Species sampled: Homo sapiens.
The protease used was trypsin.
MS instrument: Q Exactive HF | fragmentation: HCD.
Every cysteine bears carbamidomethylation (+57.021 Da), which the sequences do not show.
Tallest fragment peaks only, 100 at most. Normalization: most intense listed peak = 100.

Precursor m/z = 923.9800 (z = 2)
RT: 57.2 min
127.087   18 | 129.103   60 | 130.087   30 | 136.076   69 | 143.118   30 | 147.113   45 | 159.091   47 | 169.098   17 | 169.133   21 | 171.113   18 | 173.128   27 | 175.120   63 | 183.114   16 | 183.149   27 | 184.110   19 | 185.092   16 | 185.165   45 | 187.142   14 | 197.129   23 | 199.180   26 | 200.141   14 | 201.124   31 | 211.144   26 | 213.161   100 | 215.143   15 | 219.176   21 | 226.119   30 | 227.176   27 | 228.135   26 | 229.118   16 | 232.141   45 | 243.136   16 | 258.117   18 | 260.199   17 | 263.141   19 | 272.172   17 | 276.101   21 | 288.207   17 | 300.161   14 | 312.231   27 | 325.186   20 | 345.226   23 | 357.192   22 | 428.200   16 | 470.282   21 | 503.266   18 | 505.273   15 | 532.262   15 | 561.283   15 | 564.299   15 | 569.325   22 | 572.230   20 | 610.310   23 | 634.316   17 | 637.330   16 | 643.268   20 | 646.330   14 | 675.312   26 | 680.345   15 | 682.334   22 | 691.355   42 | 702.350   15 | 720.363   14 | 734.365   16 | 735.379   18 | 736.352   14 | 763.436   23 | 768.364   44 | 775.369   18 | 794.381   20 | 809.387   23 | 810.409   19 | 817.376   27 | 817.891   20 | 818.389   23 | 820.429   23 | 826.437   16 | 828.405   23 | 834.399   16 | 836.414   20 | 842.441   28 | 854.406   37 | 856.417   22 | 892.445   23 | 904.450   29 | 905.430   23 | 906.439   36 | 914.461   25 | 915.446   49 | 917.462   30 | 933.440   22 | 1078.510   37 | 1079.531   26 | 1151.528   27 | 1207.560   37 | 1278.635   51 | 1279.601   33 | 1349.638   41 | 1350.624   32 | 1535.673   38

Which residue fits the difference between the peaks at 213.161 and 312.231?
A gap of 99.070 fits valine (V), residue mass 99.068.

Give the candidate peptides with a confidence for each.
VLVWAAEYSHWMNIK
Estimated confidence: 0.99

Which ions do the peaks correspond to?
b2 at 213.161; imm Y at 136.076; y1-H2O at 129.103; y7 at 915.446; imm W at 159.091; a2 at 185.165; y1 at 147.113; y12++ at 768.364; y5 at 691.355; y11 at 1349.638; y8 at 1078.510; y9 at 1207.560; y1-NH3 at 130.087; b3 at 312.231; y11++ at 675.312; b8-H2O at 914.461; y13++ 13C at 818.389; y13-NH3++ at 809.387; y6 at 828.405; internal VWA at 357.192; b13++ at 794.381; y13++ at 817.891; y2 at 260.199; y4 at 505.273

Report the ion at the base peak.
m/z 213.161 is assigned as b2, that is, the first 2 residues (VL), charge 1+.